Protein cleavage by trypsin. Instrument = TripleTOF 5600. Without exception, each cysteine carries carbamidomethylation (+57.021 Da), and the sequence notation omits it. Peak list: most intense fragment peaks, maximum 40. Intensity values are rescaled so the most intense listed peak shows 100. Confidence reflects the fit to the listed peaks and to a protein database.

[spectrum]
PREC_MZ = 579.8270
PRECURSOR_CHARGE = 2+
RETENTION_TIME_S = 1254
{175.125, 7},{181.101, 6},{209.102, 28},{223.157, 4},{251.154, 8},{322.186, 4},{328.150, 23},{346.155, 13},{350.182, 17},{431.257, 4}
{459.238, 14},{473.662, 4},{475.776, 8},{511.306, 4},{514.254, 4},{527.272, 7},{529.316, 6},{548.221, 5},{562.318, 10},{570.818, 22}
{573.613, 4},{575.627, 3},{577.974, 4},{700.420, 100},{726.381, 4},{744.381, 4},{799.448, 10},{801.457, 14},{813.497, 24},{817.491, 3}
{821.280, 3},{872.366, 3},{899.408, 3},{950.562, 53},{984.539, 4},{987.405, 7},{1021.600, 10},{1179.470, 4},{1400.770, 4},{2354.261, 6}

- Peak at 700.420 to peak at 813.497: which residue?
  The two peaks differ by 113.077; this matches leucine or isoleucine (L/I), residue mass 113.084.

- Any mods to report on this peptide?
  No modifications to list.

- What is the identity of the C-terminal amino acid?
  R = arginine.

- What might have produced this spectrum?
  HAHIPVMVVR
Match probability: 99%
Not ruled out: none

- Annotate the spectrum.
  {"175.125": "y(1)+", "700.420": "y(6)+", "813.497": "y(7)+", "950.562": "y(8)+", "475.776": "y(8)++", "1021.600": "y(9)+", "511.306": "y(9)++", "209.102": "b(2)+", "346.155": "b(3)+", "459.238": "b(4)+", "984.539": "b(9)+", "328.150": "b(3)-H2O+", "181.101": "a(2)+", "570.818": "parent-H2O++", "223.157": "int. HI-CO", "251.154": "int. HI", "322.186": "int. AHI"}

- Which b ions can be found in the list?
  b2, b3, b4 and b9.